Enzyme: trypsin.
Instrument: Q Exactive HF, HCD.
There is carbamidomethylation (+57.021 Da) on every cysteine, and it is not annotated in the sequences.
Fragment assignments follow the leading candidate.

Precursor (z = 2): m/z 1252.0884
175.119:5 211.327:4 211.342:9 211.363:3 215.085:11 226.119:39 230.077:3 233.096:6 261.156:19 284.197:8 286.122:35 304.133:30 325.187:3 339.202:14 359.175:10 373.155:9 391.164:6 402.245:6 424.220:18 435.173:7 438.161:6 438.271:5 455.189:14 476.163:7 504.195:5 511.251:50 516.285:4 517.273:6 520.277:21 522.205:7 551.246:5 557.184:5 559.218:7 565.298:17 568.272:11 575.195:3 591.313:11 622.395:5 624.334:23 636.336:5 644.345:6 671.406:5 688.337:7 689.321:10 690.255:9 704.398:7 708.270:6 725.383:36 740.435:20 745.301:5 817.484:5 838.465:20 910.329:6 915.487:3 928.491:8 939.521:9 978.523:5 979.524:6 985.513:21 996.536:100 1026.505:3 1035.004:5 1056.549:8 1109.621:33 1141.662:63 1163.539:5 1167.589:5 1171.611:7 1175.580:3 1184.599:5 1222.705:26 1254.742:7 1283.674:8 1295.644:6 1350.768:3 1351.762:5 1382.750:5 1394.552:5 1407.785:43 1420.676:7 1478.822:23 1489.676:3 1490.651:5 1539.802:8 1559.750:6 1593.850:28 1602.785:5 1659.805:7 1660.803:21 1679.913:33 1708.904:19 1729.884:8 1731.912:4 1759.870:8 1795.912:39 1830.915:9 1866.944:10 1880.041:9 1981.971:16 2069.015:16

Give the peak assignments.
y2 261.156, y3 424.220, y4 511.251, y5 624.334, y6 725.383, y7 838.465, y8 939.521, y9 996.536, y10 1109.621, y11 1222.705, y12 1350.768, y13 1407.785, y13++ 704.398, y14 1478.822, y15 1593.850, y17 1795.912, y18 1866.944, y19 1981.971, y20 2069.015, y20++ 1035.004, b2 233.096, b3 304.133, b4 435.173, b5 522.205, b7 708.270, b9 910.329, b14 1394.552, y9-H2O 978.523, b2-H2O 215.085, b3-H2O 286.122, b5-H2O 504.195, b7-H2O 690.255, internal-LIG 284.197, internal-TAMS 391.164, y9-H2O isotope 979.524, y12 isotope 1351.762

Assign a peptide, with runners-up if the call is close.
MTAMSN(+0.98)ASDN(+0.98)AGQLIGTLTLSYNK (prob. 99%)

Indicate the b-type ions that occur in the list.
b2, b3, b4, b5, b7, b9 and b14.